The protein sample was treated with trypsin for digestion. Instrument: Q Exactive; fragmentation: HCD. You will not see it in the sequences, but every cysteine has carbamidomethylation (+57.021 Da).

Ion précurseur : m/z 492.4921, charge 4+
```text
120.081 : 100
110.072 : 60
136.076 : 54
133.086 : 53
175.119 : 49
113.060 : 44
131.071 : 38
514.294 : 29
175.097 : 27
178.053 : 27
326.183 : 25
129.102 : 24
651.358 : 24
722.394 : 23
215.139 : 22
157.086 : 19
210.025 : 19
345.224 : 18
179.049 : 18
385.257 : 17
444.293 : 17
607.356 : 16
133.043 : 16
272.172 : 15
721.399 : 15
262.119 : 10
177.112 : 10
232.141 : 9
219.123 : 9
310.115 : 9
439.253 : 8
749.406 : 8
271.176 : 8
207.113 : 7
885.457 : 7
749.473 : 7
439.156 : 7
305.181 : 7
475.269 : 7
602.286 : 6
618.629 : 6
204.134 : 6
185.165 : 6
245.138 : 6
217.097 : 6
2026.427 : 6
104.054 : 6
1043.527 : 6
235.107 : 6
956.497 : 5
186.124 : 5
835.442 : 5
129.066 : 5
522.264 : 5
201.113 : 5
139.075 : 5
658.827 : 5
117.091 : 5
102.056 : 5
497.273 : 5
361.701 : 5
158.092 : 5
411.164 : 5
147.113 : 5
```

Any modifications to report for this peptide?
No, there is none to report.

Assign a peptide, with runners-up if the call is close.
1) IEGDHVICSAYAHELPR (prob. 99%)

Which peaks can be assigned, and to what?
[(110.07, "H immonium"), (136.08, "Y immonium"), (175.12, "y1+"), (514.29, "y4+"), (326.18, "y5++"), (651.36, "y5+"), (722.39, "y6+"), (215.14, "a2+"), (385.26, "y3+"), (133.04, "C(cam) immonium"), (272.17, "y2+"), (310.12, "int. GDH"), (885.46, "y7+"), (439.16, "int. EGDH"), (602.29, "y10++"), (618.63, "y16+++"), (1043.53, "y9+"), (956.50, "y8+"), (522.26, "y9++"), (658.83, "y11++"), (102.06, "E immonium"), (497.27, "y4-NH3+"), (361.70, "y6++"), (158.09, "y1-NH3+")]

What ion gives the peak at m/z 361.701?
The ion observed at m/z 361.701 is y6++. It represents the last 6 residues (AHELPR), charge 2+.

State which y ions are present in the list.
y1, y2, y3, y4, y5, y6, y7, y8, y9, y10, y11 and y16.